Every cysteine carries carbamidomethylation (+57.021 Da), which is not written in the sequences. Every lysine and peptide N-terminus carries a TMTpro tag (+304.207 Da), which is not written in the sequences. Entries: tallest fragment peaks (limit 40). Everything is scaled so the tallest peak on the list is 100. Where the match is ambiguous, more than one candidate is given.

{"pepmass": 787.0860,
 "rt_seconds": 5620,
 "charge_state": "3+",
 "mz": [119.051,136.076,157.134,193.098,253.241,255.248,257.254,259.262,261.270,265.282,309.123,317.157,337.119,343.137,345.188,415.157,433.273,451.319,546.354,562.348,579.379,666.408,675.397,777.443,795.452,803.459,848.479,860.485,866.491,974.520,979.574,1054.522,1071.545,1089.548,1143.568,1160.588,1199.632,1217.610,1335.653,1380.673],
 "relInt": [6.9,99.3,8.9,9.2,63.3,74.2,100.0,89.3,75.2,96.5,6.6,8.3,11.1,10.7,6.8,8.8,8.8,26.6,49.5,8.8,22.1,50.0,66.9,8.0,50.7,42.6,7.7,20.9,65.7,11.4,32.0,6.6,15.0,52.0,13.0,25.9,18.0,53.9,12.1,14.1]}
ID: AGLEQGNDAGYLAESQK, 99%
Modified residues: only the fixed ones
Molecular formula: C89[13C]14H165N23[15N]4O35
Calculated mass: 2358.2312 Da
Mass error: +2.1 ppm
Matched intensity: 56%
Bonds covered: 15 of 16
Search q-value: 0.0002
Species: Cricetulus griseus
Peaks accounted for: 136.076 (immonium Y), 675.397 (b4+), 866.491 (y5+), 1217.610 (b10+), 1089.548 (b8+), 795.452 (y4+), 666.408 (y3+), 546.354 (b3+), 803.459 (b5+), 979.574 (y6+), 451.319 (y1+), 1160.588 (b9+), 579.379 (y2+), 860.485 (b6+), 1071.545 (b8-H2O+), 1380.673 (b11+), 1143.568 (b9-NH3+), 974.520 (b7+), 433.273 (b2+), 562.348 (y2-NH3+), 415.157 (int. QGND), 777.443 (y4-H2O+), 848.479 (y5-H2O+)

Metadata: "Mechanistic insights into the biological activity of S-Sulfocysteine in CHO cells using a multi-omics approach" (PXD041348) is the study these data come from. The sample under study is from Cricetulus griseus. Conditions of this sample: run type: fraction series; strain: CHO-K1 GS; material: cells; extract: tryptic peptides, high pH reversed-phase fraction; fraction: fraction 2. Digest: trypsin. Acquisition instrument: timsTOF Pro.